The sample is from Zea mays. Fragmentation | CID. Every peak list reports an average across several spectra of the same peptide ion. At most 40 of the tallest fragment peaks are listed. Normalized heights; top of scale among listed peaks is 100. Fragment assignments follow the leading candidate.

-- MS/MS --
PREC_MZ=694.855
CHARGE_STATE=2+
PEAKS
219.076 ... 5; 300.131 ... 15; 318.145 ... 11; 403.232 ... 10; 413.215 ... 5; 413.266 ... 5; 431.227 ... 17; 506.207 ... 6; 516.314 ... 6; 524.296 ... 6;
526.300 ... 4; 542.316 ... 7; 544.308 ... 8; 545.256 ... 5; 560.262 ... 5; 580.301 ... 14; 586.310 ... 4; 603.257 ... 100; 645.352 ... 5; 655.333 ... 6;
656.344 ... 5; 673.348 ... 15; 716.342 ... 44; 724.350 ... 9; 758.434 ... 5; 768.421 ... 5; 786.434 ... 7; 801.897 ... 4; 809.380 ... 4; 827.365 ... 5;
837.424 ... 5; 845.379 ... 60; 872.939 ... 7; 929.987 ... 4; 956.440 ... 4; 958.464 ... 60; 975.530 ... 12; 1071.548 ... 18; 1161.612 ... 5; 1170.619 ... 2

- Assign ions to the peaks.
  y_5	506.207
y_6	603.257
y_7	716.342
y_8	845.379
y_9	958.464
y_10	1071.548
y_11	1170.619
b_2	219.076
b_3	318.145
b_4	431.227
b_5	544.308
b_6	673.348
b_7	786.434
y_8-H2O	827.365
b_3-H2O	300.131
b_4-H2O	413.215
b_5-H2O	526.300
b_6-H2O	655.333
b_7-H2O	768.421
a_4	403.232
a_5	516.314
a_6	645.352
a_7	758.434
internal-SVIL	413.266
b_6-H2O isotope	656.344

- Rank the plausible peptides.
    MSVILELPGGGC[+57.0215]R - very strong, 99%